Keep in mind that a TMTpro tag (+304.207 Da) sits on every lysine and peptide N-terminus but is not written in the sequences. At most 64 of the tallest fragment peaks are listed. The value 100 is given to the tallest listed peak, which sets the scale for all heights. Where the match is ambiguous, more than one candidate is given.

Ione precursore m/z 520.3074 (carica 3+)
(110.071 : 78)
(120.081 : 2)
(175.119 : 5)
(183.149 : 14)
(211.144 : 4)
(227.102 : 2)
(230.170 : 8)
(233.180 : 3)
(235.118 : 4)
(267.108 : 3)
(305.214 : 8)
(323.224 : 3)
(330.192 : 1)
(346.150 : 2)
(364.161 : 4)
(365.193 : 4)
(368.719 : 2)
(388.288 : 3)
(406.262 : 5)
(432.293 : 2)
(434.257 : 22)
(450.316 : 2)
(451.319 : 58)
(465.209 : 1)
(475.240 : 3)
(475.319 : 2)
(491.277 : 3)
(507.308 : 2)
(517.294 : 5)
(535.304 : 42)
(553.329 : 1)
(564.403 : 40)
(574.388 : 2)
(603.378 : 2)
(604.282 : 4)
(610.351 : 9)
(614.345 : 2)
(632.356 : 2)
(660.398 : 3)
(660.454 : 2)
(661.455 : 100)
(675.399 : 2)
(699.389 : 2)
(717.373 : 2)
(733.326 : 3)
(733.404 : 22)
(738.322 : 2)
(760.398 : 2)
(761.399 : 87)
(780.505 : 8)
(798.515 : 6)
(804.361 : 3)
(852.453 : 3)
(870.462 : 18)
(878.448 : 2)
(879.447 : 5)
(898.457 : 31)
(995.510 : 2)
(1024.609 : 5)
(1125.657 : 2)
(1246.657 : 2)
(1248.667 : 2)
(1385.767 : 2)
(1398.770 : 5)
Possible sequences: {"ETPEHPLK": "confident, 99%"}
PTMs: only the fixed ones
Formula: C58[13C]14H117N13[15N]4O20
Theoretical neutral mass: 1557.9012 Da
Precursor error: -0.5 ppm
Share of listed intensity explained: 85%
Bonds covered: 7 of 7
Precursor neutral mass: 1557.900 Da
Residues the ladder does not order: none
Fragment ions:
110.071 immonium H
183.149 int. PL-CO
211.144 int. PL
227.102 int. PE
235.118 int. HP
267.108 int. EH
305.214 whole tag
346.150 int. PEH-H2O
364.161 int. PEH
406.262 a1
434.257 b1
451.319 y1
465.209 int. TPEH
507.308 a2
517.294 b2-H2O
535.304 b2
564.403 y2
614.345 b3-H2O
632.356 b3
661.455 y3
733.404 a4
761.399 b4
780.505 y4-H2O
798.515 y4
870.462 a5
898.457 b5
995.510 b6
1024.609 y6
1125.657 y7

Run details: Sample species: Mus musculus. Experimental condition: strain: C57BL/6J; genotype: wild type; mixed in run: ages 6, 15, 24 and 30 months. Proteolysis was carried out with trypsin. The mass spectrometer was Orbitrap Fusion Lumos.